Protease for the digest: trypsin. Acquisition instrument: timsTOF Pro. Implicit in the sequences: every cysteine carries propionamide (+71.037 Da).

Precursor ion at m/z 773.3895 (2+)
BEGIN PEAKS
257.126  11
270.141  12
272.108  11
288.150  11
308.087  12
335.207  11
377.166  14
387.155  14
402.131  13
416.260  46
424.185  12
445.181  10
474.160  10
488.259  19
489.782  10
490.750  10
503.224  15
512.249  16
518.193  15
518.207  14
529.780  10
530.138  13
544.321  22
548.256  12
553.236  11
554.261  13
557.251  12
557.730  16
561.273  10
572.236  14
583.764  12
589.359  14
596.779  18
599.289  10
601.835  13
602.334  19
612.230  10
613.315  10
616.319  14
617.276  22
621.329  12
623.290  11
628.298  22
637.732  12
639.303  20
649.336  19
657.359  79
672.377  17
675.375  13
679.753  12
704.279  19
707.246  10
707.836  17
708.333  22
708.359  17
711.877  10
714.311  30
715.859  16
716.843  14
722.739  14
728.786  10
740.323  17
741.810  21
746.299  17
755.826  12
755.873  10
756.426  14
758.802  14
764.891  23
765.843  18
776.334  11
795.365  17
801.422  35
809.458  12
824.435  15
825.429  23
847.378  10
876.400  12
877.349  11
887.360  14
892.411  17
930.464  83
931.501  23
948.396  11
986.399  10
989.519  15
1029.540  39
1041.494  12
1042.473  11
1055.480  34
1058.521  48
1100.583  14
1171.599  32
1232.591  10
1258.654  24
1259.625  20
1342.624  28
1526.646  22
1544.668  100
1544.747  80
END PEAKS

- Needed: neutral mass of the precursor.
  1544.764 Da; that is (m/z − 1.00728) times 2.

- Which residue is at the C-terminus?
  R (arginine).

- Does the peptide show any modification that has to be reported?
  No modification to report.

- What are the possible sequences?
  ICSLQEEQQQLR, very strong

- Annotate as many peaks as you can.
  416.260 y3, 544.321 y4, 672.377 y5, 801.422 y6, 930.464 y7, 1058.521 y8, 1171.599 y9, 1258.654 y10, 716.843 y11++, 488.259 b4, 616.319 b5, 1041.494 y8-NH3, 707.836 y11-H2O++, 708.333 y11-NH3++, 599.289 b5-NH3, 503.224 CSLQ internal

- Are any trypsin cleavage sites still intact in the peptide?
  Missed sites: 0.

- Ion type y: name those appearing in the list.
  y3, y4, y5, y6, y7, y8, y9, y10 and y11.

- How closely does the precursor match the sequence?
  theoretical_mz=773.3881; error=+1.8 ppm.

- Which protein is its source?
  RUN and FYVE domain-containing protein 1 (RUFY1, Q96T51), residues 350 to 361.